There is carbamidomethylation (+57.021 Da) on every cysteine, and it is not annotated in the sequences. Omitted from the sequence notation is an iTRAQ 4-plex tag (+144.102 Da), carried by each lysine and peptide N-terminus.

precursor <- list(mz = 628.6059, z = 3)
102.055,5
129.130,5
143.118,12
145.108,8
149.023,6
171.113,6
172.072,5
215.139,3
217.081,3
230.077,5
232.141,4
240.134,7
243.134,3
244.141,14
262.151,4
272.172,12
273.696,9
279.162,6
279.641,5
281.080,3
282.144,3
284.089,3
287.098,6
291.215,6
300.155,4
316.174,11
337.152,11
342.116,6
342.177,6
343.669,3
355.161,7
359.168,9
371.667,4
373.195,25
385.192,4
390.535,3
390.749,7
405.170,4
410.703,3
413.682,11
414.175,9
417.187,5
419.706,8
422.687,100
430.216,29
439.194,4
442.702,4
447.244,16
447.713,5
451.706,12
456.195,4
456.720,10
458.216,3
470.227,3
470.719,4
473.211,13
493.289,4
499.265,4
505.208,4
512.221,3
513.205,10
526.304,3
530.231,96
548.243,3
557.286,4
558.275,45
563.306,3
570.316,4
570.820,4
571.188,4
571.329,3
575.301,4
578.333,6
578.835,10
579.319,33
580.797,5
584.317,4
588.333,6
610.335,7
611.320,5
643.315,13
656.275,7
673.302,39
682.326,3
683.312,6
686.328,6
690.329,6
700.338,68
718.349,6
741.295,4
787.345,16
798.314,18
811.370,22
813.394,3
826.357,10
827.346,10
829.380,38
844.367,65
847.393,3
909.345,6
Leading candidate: GGGGGQDNGLEGLGNDS(+79.97)R
How sure: very high, 99%
Other candidates: none found
Bonds covered: 11 of 17
Observed mass: 1882.796 Da
Ion assignments: 530.231 y5-98, 700.338 y7-98, 844.367 b9, 558.275 b6, 673.302 b7, 829.380 y8-98, 430.216 b5, 373.195 b4, 798.314 y7, 787.345 b8, 244.141 y2-98, 643.315 y6-98, 473.211 y4-98, 143.118 internal GL-28, 316.174 b3, 827.346 b9-17, 826.357 b9-18, 359.168 y3-98, 145.108 whole tag, 656.275 b7-17, 909.345 y8-18, 171.113 internal GL, 342.177 internal GLGN, 342.116 y2, 287.098 internal DNG, 230.077 internal DN, 172.072 internal NG, 102.055 immonium E, 300.155 internal GLE, 741.295 y6, 571.188 y4, 243.134 internal LE, 282.144 internal GLE-18, 215.139 internal LE-28

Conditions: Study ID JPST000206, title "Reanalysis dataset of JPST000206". Source species: Homo sapiens. Conditions of this sample: strain: HCT116; material: cells; extract: IMAC phosphopeptide enrichment; itraq mix: metastatic clone (116, 117) and non-metastatic parent clone (114, 115). The protease here was trypsin. Run on LTQ Orbitrap Velos.